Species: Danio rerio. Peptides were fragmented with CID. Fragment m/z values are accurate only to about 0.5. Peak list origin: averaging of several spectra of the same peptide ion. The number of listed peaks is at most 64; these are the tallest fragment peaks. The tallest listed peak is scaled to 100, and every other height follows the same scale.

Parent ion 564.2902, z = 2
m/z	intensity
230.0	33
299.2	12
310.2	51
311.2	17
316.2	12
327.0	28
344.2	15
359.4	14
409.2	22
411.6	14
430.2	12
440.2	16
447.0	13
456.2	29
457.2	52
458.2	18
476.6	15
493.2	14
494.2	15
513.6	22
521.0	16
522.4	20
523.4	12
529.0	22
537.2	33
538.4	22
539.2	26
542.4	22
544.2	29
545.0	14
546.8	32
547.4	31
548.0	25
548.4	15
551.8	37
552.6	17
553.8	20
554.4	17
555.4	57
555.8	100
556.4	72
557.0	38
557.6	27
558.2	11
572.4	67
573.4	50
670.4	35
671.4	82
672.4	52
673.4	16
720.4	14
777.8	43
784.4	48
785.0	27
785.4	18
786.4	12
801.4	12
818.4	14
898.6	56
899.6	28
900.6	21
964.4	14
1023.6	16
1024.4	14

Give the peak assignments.
310.2 [y2+] | 409.2 [y3+] | 572.4 [y4+] | 671.4 [y5+] | 784.4 [y6+] | 898.6 [y7+] | 230.0 [b2+] | 344.2 [b3+] | 457.2 [b4+] | 556.4 [b5+] | 818.4 [b7+] | 327.0 [b3-NH3+] | 440.2 [b4-NH3+] | 539.2 [b5-NH3+] | 801.4 [b7-NH3+] | 964.4 [b8-NH3+] | 316.2 [a3+] | 555.4 [precursor-H2O++] | 458.2 [b4+ 13C] | 899.6 [y7+ 13C]

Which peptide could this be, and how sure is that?
  NDNLVYVYK - confident

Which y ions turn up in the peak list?
y2, y3, y4, y5, y6 and y7.

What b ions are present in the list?
b2, b3, b4, b5 and b7.

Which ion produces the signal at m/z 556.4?
That's b5+ at m/z 556.4, in other words the first 5 residues (NDNLV), charge 1+.